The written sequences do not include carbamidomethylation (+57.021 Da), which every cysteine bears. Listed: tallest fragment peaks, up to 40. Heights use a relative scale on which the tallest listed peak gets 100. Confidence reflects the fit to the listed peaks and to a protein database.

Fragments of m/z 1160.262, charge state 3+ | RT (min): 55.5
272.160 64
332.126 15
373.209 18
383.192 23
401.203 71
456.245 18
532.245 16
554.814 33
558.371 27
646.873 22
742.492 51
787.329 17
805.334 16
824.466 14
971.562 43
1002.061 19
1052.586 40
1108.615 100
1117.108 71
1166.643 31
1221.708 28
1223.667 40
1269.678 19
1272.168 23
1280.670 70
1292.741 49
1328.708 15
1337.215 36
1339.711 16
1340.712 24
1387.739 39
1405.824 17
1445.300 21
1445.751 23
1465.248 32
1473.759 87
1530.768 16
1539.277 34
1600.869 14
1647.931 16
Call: SLAEMGDTLNNVETNLQNQIAIHNDAIAALRK at M+1, high, 90%
PTMs: none | Formula: C146H245N45O51S | Calculated mass: 3476.7682 Da | Cleavages seen: 19 of 31 | Measured neutral mass: 3477.764 Da (M+1 peak)
Explained peaks:
m/z 272.160: b3
m/z 332.126: internal-AEM
m/z 373.209: a4
m/z 383.192: b4-H2O
m/z 401.203: b4
m/z 532.245: b5
m/z 554.814: y10^2+
m/z 558.371: y5
m/z 646.873: y12^2+
m/z 742.492: y7
m/z 787.329: b8-H2O
m/z 805.334: b8
m/z 824.466: y15^2+
m/z 971.562: y9
m/z 1002.061: y18^2+
m/z 1052.586: y19^2+
m/z 1108.615: y10
m/z 1117.108: y20^2+
m/z 1166.643: y21^2+
m/z 1221.708: y11
m/z 1223.667: y22^2+
m/z 1272.168: y23-NH3^2+
m/z 1280.670: y23^2+
m/z 1292.741: y12
m/z 1328.708: y24-NH3^2+
m/z 1337.215: y24^2+
m/z 1387.739: y25^2+
m/z 1405.824: y13
m/z 1465.248: y27-NH3^2+
m/z 1473.759: y27^2+
m/z 1530.768: y28-NH3^2+
m/z 1539.277: y28^2+
m/z 1647.931: y15

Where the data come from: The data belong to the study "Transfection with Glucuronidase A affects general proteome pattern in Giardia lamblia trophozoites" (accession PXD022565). Sample from Giardia duodenalis assemblage B. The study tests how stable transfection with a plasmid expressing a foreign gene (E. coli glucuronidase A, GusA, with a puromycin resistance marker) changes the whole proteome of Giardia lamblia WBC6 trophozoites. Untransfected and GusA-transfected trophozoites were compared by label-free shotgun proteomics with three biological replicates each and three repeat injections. Protein digestion was performed with trypsin. Fragmentation was carried out by HCD, with Q Exactive HF as the instrument.